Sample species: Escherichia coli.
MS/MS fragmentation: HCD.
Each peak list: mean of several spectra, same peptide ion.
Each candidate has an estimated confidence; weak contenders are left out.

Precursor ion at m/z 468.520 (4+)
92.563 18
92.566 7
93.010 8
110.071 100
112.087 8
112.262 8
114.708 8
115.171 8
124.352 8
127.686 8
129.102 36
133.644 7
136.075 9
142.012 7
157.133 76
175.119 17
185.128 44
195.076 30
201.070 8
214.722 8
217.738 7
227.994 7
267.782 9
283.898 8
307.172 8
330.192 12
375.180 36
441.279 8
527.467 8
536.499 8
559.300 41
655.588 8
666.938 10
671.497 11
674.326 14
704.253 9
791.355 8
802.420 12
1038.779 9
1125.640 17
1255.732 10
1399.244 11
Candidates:
1. LAIVPDHPLLKDAIPCR 90%
Calculated mass: 1870.0499 Da
Intensity explained: 54%
Protein match: Exoribonuclease 2 (rnb, P30850)
Position in protein: 97-113
Fragment annotation: 175.119 = y1, 375.180 = y3, 559.300 = y5, 674.326 = y6, 802.420 = y7, 1125.640 = y10, 185.128 = b2, 157.133 = a2, 201.070 = internal PC, 110.071 = imm(H), 112.087 = imm(R-NH3)